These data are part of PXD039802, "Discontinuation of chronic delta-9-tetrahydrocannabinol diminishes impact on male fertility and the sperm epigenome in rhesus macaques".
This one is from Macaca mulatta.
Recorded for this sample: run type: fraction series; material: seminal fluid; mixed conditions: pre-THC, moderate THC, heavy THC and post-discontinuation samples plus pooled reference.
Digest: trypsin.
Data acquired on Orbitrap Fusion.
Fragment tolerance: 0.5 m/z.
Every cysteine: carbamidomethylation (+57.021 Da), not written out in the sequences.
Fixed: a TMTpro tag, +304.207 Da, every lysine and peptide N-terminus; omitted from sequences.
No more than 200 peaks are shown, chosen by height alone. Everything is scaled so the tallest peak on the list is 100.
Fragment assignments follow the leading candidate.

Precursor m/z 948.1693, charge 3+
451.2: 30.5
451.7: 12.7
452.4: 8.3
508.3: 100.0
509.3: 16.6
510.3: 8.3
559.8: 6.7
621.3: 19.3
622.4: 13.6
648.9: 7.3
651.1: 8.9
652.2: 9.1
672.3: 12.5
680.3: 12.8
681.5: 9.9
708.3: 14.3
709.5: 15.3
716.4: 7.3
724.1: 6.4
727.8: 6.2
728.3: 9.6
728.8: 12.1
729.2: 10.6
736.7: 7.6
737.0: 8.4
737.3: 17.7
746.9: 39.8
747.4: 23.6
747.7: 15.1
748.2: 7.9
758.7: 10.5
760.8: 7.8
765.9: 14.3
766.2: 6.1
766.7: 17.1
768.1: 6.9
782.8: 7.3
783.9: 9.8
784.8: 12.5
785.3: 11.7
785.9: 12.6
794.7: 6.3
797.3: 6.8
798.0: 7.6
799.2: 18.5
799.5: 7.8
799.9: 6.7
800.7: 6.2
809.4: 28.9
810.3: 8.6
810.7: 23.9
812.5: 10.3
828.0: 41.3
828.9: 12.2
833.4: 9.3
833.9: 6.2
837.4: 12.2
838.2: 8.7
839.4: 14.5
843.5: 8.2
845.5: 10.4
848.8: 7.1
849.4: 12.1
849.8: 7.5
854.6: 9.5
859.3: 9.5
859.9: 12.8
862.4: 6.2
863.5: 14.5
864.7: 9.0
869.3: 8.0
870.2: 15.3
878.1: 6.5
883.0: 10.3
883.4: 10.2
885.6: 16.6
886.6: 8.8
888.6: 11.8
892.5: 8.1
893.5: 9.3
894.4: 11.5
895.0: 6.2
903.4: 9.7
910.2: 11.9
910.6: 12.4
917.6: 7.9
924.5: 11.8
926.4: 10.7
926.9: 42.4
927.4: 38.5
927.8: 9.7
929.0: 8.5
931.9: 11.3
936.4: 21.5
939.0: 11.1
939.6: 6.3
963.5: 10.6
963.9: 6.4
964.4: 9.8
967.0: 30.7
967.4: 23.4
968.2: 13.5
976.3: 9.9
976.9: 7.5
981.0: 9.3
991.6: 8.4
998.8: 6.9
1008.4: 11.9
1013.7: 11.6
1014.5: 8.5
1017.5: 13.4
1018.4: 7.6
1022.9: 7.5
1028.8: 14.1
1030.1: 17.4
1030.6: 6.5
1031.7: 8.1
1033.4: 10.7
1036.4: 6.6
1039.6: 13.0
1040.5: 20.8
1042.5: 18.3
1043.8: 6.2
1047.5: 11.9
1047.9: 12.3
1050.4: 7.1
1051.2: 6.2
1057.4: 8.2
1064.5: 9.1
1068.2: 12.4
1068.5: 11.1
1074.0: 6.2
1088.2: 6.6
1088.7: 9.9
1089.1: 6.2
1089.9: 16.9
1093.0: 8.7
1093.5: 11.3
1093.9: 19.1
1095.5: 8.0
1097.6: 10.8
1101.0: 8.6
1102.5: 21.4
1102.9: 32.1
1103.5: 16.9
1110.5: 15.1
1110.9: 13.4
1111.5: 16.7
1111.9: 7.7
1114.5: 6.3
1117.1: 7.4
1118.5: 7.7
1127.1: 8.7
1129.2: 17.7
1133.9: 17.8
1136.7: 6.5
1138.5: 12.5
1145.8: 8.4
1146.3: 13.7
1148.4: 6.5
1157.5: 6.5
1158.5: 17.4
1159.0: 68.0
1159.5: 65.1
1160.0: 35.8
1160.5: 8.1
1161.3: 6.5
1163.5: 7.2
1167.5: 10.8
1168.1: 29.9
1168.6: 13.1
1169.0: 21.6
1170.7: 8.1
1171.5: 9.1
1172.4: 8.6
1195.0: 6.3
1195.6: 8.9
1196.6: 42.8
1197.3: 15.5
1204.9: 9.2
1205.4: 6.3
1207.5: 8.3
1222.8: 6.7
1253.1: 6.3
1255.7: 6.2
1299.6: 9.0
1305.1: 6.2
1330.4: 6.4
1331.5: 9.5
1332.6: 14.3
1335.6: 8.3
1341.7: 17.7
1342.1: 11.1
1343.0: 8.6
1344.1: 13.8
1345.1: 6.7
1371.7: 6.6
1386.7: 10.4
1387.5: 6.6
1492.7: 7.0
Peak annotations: y1 +K = 451.2 | y2 +G = 508.3 | y3 +I = 621.3 | y4 +S = 708.3 | y5 +T = 809.4 | y7 +ET = 1039.6 | y10 +ISM[+15.9949] = 1386.7 | b7 = 1093.5 | b10++ +LHI = 728.8 | b11++ +I = 785.3 | b14++ +SM[+15.9949]E = 967.0 | b15++ +T = 1017.5 | b16++ +T = 1068.2 | b17++ +S = 1111.5 | b18++ +I = 1168.1 | b19++ +G = 1196.6 | y6-H2O = 892.5 | b18-H2O++ = 1159.0 | y6-NH3 or b13-H2O++ = 893.5 | b17-H2O++ or b17-NH3++ = 1102.9 | y2 isotope = 509.3 | y5 isotope = 810.3
Candidate sequences:
1. MVN[+0.9840]GQEELHIISM[+15.9949]ETTSIGK [highly likely, 90%]
2. MVNGQ[+0.9840]EELHIISM[+15.9949]ETTSIGK [less likely, 10%]
The site of the modification is ambiguous.
Modifications: deamidation on N3 and oxidation on M13; Calculated monoisotopic mass: 2841.4749 Da; Error: +3.9 ppm; Precursor neutral mass: 2841.486 Da